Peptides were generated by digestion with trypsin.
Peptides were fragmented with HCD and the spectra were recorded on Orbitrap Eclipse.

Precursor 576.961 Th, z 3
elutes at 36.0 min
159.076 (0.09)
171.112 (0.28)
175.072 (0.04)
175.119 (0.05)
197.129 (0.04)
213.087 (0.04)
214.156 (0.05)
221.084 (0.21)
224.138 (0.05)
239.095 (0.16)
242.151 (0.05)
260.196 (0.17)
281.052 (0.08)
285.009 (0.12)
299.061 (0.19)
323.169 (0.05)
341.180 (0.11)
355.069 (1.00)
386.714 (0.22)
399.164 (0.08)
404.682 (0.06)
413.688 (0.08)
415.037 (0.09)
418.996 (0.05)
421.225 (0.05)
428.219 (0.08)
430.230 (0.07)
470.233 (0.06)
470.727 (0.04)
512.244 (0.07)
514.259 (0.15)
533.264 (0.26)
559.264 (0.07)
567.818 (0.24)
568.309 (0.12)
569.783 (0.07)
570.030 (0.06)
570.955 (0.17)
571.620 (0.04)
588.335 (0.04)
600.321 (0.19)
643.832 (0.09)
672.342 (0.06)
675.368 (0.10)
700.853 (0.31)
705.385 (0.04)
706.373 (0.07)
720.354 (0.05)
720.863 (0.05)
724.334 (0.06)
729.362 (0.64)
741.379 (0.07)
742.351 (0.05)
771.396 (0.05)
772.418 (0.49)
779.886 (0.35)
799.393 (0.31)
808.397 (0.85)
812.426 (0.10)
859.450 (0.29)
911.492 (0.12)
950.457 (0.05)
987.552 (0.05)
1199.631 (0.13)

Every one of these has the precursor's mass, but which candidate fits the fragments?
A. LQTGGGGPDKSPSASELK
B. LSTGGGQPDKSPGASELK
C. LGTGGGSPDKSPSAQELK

C = LGTGGGSPDKSPSAQELK. How many b and y ions does each candidate match? 4 for A, 2 for B and 17 for C.

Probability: 99%
Peaks accounted for: {"GT internal": 159.076, "b2+": 171.112, "PD internal": 213.087, "y2+": 260.196, "PDK internal": 341.180, "y7++": 386.714, "y8-H2O++": 421.225, "y8++": 430.230, "b11-H2O++": 470.233, "b11-NH3++": 470.727, "b7-H2O+": 512.244, "p-H2O+++": 570.955, "y5+": 588.335, "y11++": 600.321, "y12++": 643.832, "y13++": 672.342, "y6+": 675.368, "y14++": 700.853, "y15-H2O++": 720.354, "y15-H2O++ M+1": 720.863, "b9-H2O+": 724.334, "y15++": 729.362, "y7+": 772.418, "y16++": 779.886, "y17-H2O++": 799.393, "y17++": 808.397, "y8+": 859.450, "y9+": 987.552, "y11+": 1199.631}